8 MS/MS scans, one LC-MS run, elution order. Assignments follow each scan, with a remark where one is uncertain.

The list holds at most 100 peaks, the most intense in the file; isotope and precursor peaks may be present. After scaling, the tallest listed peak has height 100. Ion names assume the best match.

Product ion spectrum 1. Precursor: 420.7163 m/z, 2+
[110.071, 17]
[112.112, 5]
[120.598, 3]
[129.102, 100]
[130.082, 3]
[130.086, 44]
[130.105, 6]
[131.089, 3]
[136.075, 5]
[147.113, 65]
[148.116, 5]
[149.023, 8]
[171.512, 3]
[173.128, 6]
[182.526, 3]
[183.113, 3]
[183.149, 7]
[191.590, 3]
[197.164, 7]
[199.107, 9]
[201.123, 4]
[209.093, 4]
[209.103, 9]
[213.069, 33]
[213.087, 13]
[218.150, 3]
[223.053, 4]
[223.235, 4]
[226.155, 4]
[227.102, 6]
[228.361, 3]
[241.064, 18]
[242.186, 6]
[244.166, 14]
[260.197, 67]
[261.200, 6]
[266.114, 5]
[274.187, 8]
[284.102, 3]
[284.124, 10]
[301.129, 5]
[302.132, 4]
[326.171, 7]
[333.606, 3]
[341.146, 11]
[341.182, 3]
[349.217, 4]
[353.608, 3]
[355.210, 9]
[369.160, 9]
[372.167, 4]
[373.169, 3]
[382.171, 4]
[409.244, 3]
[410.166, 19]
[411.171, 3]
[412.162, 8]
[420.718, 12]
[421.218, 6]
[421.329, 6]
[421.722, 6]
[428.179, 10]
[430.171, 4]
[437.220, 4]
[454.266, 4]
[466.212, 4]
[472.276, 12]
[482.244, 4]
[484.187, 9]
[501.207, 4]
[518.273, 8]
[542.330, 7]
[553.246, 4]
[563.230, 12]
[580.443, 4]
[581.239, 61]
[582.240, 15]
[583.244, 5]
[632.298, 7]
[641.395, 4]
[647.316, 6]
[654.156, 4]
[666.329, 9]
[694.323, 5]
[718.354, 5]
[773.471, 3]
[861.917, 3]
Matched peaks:
* 129.102 = y1-H2O
* 130.086 = y1-NH3
* 130.105 = y1-H2O isotope
* 131.089 = y1-NH3 isotope
* 147.113 = y1
* 148.116 = y1 isotope
* 213.069 = a2
* 213.087 = int(PD)
* 223.053 = b2-H2O
* 226.155 = int(PK)
* 241.064 = b2
* 242.186 = y2-H2O
* 260.197 = y2
* 261.200 = y2 isotope
* 326.171 = int(PDL)
* 341.182 = int(KPD)
* 349.217 = y6++
* 369.160 = b3
* 420.718 = precursor++
* 421.218 = precursor++ isotope
* 421.722 = precursor++ 2nd isotope
* 454.266 = y4-H2O
* 466.212 = b4
* 472.276 = y4
* 553.246 = a5
* 563.230 = b5-H2O
* 581.239 = b5
* 582.240 = b5 isotope
* 583.244 = b5 2nd isotope
* 666.329 = a6
* 694.323 = b6
Top candidate: C[Pyro-carbamidomethyl]PKPDLK (confidence 0.90)

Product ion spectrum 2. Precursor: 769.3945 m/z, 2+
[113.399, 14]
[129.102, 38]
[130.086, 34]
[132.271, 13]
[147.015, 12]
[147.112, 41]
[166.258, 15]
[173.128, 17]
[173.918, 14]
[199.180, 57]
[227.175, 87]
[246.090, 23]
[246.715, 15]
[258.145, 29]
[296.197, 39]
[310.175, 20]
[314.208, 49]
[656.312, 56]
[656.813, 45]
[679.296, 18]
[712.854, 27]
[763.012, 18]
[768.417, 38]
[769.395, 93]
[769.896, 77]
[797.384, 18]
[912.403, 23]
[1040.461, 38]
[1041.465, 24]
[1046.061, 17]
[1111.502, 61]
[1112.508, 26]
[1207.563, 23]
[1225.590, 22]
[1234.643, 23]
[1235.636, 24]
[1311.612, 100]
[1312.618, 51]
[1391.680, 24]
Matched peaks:
* 129.102 = y1-H2O
* 130.086 = y1-NH3
* 147.112 = y1
* 199.180 = a2
* 227.175 = b2
* 296.197 = b3-H2O
* 314.208 = b3
* 656.312 = y13++
* 656.813 = y13++ isotope
* 712.854 = y14++
* 769.395 = precursor++
* 769.896 = precursor++ isotope
* 797.384 = y8
* 912.403 = y9
* 1040.461 = y10
* 1041.465 = y10 isotope
* 1111.502 = y11
* 1112.508 = y11 isotope
* 1207.563 = y12-NH3
* 1311.612 = y13
* 1312.618 = y13 isotope
* 1391.680 = b14
Top candidate: ILSLAQDQVGGSAEK plus a sodium ion in place of a proton (+21.982 Da), site not determined (confidence 0.90)

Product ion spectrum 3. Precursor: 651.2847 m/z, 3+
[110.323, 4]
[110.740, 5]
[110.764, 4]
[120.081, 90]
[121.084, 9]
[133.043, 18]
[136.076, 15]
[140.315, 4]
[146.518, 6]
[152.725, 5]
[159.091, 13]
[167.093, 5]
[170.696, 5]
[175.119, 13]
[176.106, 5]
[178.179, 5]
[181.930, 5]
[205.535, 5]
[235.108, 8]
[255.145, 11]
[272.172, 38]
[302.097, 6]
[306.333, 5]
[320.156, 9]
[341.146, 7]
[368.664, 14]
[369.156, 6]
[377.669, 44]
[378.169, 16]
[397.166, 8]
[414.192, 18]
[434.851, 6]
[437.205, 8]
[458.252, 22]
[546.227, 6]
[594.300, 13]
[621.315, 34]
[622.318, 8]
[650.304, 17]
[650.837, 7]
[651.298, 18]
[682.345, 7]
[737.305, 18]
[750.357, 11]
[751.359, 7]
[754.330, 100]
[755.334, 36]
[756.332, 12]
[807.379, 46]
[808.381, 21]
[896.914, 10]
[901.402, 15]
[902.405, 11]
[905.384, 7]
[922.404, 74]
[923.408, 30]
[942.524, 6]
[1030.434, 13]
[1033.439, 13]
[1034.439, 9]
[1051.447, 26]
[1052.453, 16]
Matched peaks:
* 120.081 = imm(F)
* 121.084 = imm(F) isotope
* 133.043 = a1
* 136.076 = imm(Y)
* 159.091 = imm(W)
* 175.119 = y1
* 255.145 = y2-NH3
* 272.172 = y2
* 302.097 = int(EN[Deamidated]G)
* 320.156 = b5++
* 341.146 = int(PQD)
* 368.664 = b6-H2O++
* 369.156 = b6-NH3++
* 377.669 = b6++
* 378.169 = b6++ isotope
* 397.166 = b3-NH3
* 414.192 = b3
* 458.252 = y3
* 594.300 = int(PRPQD)
* 621.315 = y4
* 622.318 = y4 isotope
* 737.305 = b6-NH3
* 750.357 = y5
* 751.359 = y5 isotope
* 754.330 = b6
* 755.334 = b6 isotope
* 756.332 = b6 2nd isotope
* 807.379 = y6
* 808.381 = y6 isotope
* 901.402 = b7
* 902.405 = b7 isotope
* 905.384 = y7-NH3
* 922.404 = y7
* 923.408 = y7 isotope
* 1030.434 = b8
* 1033.439 = y8-H2O
* 1034.439 = y8-H2O isotope
* 1051.447 = y8
* 1052.453 = y8 isotope
Top candidate: C[Carbamidomethyl]PRPQDFEN[Deamidated]GEYWPR (confidence 0.40)

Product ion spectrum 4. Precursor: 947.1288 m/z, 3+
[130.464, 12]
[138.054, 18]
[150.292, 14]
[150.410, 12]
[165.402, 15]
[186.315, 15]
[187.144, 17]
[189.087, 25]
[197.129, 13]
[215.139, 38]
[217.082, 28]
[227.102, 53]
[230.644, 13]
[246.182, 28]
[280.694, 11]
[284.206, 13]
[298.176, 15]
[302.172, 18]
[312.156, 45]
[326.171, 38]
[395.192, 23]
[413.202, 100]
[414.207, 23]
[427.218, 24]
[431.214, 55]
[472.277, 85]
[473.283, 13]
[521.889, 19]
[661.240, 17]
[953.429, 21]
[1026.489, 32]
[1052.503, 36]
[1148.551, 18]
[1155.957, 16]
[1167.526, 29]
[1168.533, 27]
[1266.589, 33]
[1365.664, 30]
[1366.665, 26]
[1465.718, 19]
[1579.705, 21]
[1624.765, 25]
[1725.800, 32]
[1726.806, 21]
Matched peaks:
* 187.144 = int(TL-CO)
* 189.087 = a2
* 197.129 = int(TL-H2O)
* 215.139 = int(TL)
* 217.082 = b2
* 227.102 = int(PE)
* 246.182 = y2
* 302.172 = a3
* 312.156 = b3-H2O
* 326.171 = int(PEV)
* 413.202 = b4-H2O
* 414.207 = b4-H2O isotope
* 427.218 = int(TPEV)
* 431.214 = b4
* 472.277 = y4
* 473.283 = y4 isotope
* 953.429 = y8
* 1052.503 = y9
* 1148.551 = y21++
* 1167.526 = y10
* 1168.533 = y10 isotope
* 1266.589 = y11
* 1365.664 = y12
* 1366.665 = y12 isotope
* 1624.765 = y14
* 1725.800 = y15
* 1726.806 = y15 isotope
Top candidate: DTLTISGTPEVTC[Carbamidomethyl]VVVDVGH[Carbamidomethyl]DDPEVK (confidence 0.20) / DTLTISGTPEVTC[Carbamidomethyl]VVVDVGHDD[Carbamidomethyl]PEVK (confidence 0.10) / DTLTISGTPEVTC[Carbamidomethyl]VVVDVGHD[Carbamidomethyl]DPEVK (confidence 0.10)

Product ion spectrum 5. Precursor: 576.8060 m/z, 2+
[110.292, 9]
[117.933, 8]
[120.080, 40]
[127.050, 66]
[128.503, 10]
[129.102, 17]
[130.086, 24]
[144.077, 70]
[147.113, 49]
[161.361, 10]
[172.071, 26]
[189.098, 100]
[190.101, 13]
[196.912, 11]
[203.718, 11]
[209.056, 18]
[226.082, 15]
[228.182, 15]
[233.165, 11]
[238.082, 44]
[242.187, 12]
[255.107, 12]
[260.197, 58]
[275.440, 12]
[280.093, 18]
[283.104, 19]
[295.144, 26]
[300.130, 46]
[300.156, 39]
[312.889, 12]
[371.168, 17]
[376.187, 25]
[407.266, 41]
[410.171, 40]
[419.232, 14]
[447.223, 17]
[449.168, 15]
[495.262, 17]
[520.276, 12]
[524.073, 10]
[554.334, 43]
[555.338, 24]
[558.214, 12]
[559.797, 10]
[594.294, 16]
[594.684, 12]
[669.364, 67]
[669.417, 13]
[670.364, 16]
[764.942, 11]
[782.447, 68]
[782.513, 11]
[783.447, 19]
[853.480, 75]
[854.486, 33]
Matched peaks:
* 120.080 = imm(F)
* 129.102 = y1-H2O
* 130.086 = y1-NH3
* 144.077 = a1
* 147.113 = y1
* 172.071 = b1
* 242.187 = y2-H2O
* 260.197 = y2
* 283.104 = b2-NH3
* 295.144 = int(FF)
* 300.130 = b2
* 300.156 = int(ALD)
* 371.168 = b3
* 376.187 = int(LDF)
* 407.266 = y3
* 410.171 = int(DFF)
* 447.223 = int(ALDF)
* 554.334 = y4
* 555.338 = y4 isotope
* 669.364 = y5
* 670.364 = y5 isotope
* 782.447 = y6
* 783.447 = y6 isotope
* 853.480 = y7
* 854.486 = y7 isotope
Top candidate: [Carbamidomethyl]-NQALDFFIK (confidence 0.90)

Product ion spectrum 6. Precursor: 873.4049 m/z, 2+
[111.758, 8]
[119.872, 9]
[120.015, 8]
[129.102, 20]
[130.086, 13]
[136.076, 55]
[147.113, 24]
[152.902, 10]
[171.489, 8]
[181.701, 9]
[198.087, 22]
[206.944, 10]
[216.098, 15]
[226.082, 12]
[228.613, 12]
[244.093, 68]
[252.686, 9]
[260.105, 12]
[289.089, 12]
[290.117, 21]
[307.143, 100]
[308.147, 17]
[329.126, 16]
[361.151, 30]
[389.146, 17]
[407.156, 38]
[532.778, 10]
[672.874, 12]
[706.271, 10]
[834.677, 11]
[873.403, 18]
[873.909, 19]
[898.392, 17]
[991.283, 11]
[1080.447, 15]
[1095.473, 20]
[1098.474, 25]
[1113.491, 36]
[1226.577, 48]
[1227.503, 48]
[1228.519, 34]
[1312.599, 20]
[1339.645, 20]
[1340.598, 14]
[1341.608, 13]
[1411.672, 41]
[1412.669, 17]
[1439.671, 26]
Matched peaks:
* 129.102 = y1-H2O
* 130.086 = y1-NH3
* 136.076 = imm(Y)
* 147.113 = y1
* 216.098 = a2
* 226.082 = b2-H2O
* 244.093 = b2
* 260.105 = int(VC[Carbamidomethyl])
* 290.117 = y2-NH3
* 307.143 = y2
* 308.147 = y2 isotope
* 389.146 = b3-H2O
* 407.156 = b3
* 873.403 = precursor++
* 873.909 = precursor++ isotope
* 898.392 = b7
* 1095.473 = y9-H2O
* 1098.474 = b9
* 1113.491 = y9
* 1226.577 = y10
* 1227.503 = b10
* 1312.599 = a11
* 1339.645 = y11
* 1340.598 = b11
* 1341.608 = b11 isotope
* 1411.672 = a12
* 1412.669 = a12 isotope
* 1439.671 = b12
Top candidate: ENYLIQDAEEIVC[Carbamidomethyl]K with a sodium ion in place of a proton (+21.982 Da); the site is not settled (confidence 0.90)

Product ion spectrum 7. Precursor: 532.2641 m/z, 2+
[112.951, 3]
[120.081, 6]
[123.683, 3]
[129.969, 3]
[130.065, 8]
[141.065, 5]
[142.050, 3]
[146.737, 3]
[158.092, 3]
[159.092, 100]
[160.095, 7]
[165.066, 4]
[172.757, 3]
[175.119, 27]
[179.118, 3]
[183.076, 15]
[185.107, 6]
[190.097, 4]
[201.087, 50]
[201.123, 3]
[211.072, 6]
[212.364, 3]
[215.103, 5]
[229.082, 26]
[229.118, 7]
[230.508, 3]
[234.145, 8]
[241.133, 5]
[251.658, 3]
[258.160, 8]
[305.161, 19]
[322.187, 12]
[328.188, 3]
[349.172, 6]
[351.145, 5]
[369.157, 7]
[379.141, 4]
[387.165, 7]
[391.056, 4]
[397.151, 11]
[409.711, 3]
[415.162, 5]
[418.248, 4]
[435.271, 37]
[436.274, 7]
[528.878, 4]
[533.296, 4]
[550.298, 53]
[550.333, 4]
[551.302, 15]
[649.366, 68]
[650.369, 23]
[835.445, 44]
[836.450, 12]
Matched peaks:
* 120.081 = imm(F)
* 142.050 = b1
* 158.092 = y1-NH3
* 159.092 = imm(W)
* 160.095 = imm(W) isotope
* 175.119 = y1
* 201.087 = a2
* 201.123 = int(DI-CO)
* 211.072 = b2-H2O
* 215.103 = int(VD)
* 229.082 = b2
* 229.118 = int(DI)
* 305.161 = y2-NH3
* 322.187 = y2
* 328.188 = int(VDI)
* 387.165 = a3
* 397.151 = b3-H2O
* 409.711 = y6-NH3++
* 415.162 = b3
* 418.248 = y3-NH3
* 435.271 = y3
* 436.274 = y3 isotope
* 550.298 = y4
* 551.302 = y4 isotope
* 649.366 = y5
* 650.369 = y5 isotope
* 835.445 = y6
* 836.450 = y6 isotope
Top candidate: [Delta:H(2)C(2)]-DSWVDIFR (confidence 0.85)

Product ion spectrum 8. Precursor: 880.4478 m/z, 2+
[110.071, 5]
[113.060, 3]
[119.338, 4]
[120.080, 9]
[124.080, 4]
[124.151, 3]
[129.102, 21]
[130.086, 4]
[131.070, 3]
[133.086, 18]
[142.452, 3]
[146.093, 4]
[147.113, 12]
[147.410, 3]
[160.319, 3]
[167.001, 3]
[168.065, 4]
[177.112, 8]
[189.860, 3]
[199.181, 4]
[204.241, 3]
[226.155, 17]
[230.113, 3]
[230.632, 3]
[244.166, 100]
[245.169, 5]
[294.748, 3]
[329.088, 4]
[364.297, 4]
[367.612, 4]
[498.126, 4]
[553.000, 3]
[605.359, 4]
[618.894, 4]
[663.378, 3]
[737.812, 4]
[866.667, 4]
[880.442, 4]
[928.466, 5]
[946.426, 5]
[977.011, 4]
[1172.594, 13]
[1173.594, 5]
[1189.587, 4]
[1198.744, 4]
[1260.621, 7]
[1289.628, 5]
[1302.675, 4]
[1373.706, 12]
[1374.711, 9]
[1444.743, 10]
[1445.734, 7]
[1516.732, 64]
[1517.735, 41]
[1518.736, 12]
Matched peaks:
* 120.080 = imm(F)
* 129.102 = y1-H2O
* 130.086 = y1-NH3
* 147.113 = y1
* 226.155 = y2-H2O
* 230.113 = b3
* 244.166 = y2
* 245.169 = y2 isotope
* 880.442 = precursor++
* 1189.587 = y10
* 1302.675 = y11
* 1516.732 = b14
* 1517.735 = b14 isotope
* 1518.736 = b14 2nd isotope
Top candidate: AGTDLLNFLSSFIDPK plus a sodium ion in place of a proton (+21.982 Da), site not determined (confidence 0.40)

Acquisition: Digestion enzyme: trypsin. The data come from Q Exactive.